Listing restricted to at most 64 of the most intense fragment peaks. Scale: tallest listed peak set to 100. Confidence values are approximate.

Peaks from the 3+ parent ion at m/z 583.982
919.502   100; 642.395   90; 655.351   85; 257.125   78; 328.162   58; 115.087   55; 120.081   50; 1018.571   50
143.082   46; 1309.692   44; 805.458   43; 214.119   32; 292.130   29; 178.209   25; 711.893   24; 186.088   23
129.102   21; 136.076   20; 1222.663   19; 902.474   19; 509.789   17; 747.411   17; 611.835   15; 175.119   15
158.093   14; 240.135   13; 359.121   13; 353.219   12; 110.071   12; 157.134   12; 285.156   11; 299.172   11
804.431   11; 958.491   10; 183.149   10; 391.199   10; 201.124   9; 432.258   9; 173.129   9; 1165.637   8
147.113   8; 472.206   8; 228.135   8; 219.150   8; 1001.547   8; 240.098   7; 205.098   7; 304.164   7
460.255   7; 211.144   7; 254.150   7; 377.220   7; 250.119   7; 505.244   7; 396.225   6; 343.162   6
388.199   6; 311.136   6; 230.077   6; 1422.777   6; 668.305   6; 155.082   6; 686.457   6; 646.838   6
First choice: [+42.0106]-VN[+0.9840]AISGFVNYPLKER
P(correct): 65%
Next best: [+42.0106]-VNAISGFVNYPLKER via the M+1 peak (25%)
Deamidation and a 13C precursor both add about 1 Da.
Neutral mass: 1748.924 Da
Annotation, assuming the first:
* 175.119 = y1
* 304.164 = y2
* 432.258 = y3
* 642.395 = y5
* 805.458 = y6
* 919.502 = y7
* 460.255 = y7++
* 1018.571 = y8
* 509.789 = y8++
* 1165.637 = y9
* 1222.663 = y10
* 611.835 = y10++
* 1309.692 = y11
* 655.351 = y11++
* 1422.777 = y12
* 711.893 = y12++
* 747.411 = y13++
* 158.093 = y1-NH3
* 902.474 = y7-NH3
* 1001.547 = y8-NH3
* 646.838 = y11-NH3++
* 173.129 = int(IS-CO)
* 183.149 = int(PL-CO)
* 201.124 = int(IS)
* 205.098 = int(GF)
* 211.144 = int(PL)
* 214.119 = int(VN)
* 292.130 = int(SGF)
* 391.199 = int(SGFV)
* 120.081 = Imm-F
* 136.076 = Imm-Y

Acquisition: Sample origin: Borreliella burgdorferi.